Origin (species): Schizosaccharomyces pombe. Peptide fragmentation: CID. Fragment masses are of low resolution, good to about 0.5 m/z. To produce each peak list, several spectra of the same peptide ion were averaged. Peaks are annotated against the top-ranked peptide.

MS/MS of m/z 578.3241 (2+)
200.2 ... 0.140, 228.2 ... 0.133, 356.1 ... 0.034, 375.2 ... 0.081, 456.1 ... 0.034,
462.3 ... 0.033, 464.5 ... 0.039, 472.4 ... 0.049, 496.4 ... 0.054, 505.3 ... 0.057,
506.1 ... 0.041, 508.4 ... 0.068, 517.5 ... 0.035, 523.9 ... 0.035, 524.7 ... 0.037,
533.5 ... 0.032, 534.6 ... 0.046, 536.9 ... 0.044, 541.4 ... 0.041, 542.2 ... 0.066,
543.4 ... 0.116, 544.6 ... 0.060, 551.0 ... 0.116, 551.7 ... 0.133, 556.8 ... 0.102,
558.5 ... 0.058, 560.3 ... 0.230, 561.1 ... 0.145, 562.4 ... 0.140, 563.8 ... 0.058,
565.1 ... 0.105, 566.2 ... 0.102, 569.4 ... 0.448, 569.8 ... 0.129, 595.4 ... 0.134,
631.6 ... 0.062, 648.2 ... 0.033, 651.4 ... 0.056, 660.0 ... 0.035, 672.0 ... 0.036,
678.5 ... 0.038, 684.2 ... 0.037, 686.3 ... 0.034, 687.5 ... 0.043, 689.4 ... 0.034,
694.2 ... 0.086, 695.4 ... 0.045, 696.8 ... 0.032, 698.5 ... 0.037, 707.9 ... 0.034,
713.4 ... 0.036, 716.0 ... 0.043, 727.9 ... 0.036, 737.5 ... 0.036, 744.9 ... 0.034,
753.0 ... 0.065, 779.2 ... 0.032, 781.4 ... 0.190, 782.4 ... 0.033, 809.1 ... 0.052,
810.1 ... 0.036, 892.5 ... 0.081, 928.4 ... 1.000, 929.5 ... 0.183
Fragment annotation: 508.4: y4; 595.4: y5 +S; 694.2: y6 +V; 781.4: y7 +S; 928.4: y8 +F; 228.2: b2 +NI; 375.2: b3 +F; 462.3: b4 +S; 648.2: b6 +VS; 543.4: b5-H2O; 200.2: a2; 569.4: p-H2O^2; 782.4: y7 isotope; 929.5: y8 isotope
Possible identities:
* NIFSVSFTIK, probability 0.99
Mods: none; Formula: C55H86N12O15; Calculated mass: 1154.6336 Da; Matched intensity: 47%; Protein match: Probable NADPH:adrenodoxin oxidoreductase, mitochondrial (arh1, O59710); Position in protein: 210-219; Stretches of unproven order: N1-I2, F7-K10